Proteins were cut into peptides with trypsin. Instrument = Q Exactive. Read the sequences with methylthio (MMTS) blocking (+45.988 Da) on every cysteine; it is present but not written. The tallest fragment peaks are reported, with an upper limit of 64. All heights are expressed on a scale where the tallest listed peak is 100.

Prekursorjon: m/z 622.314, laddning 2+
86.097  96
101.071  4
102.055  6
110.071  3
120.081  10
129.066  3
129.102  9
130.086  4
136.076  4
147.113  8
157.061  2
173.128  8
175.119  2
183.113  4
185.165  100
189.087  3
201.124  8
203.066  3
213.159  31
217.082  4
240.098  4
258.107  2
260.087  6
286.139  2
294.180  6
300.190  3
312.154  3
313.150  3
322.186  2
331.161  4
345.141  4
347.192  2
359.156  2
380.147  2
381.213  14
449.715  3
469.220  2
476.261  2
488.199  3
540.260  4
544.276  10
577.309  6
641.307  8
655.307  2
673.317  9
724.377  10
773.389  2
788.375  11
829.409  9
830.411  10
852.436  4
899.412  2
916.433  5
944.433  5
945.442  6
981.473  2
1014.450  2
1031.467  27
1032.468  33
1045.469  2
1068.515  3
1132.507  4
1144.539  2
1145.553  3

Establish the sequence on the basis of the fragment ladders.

The precursor sits at m/z 622.314 with charge 2+, so the neutral mass is 1242.613 Da.

Stepping through the y ions from the C-terminus, beginning from water plus a proton (19.018):
y1 147.113: +128.095 = K
y2 294.180: +147.067 = F
y3 381.213: +87.033 = S
y4 544.276: +163.063 = Y
y5 673.317: +129.041 = E
y? 829.409: +156.092 = tentatively R, or G + V, order unknown
y? 944.433: +115.024 = D
y? 1031.467: +87.034 = S
MH+ - last y ion: 212.15 = tentatively L/I + V, order unknown

In the b series, reading runs from the N-terminus and begins at a proton (1.007):
b2 213.159: +212.152 = tentatively L/I + V, order unknown
b3 300.190: +87.031 = S

Combined: [gap 212.152]SD[gap 156.092]EYSFK. These steps give only the mass of each gap.

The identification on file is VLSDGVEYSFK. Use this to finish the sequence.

VL accounts for the 212.152 gap (calc. 212.152).
GV accounts for the 156.092 gap (calc. 156.090).
Total: 1242.613 Da calculated, 1242.613 Da from the precursor.

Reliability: 0.99
Labelled peaks: 86.097 -> imm L/I; 102.055 -> imm E; 120.081 -> imm F; 129.102 -> y1-H2O; 130.086 -> y1-NH3; 136.076 -> imm Y; 147.113 -> y1; 173.128 -> LS-CO internal; 183.113 -> LS-H2O internal; 185.165 -> a2; 201.124 -> LS internal; 203.066 -> SD internal; 213.159 -> b2; 260.087 -> SDG internal; 286.139 -> GVE internal; 294.180 -> y2; 300.190 -> b3; 359.156 -> SDGV internal; 380.147 -> EYS internal; 381.213 -> y3; 544.276 -> y4; 655.307 -> y5-H2O; 673.317 -> y5; 829.409 -> y7; 944.433 -> y8; 945.442 -> y8 isotope; 1031.467 -> y9; 1032.468 -> y9 isotope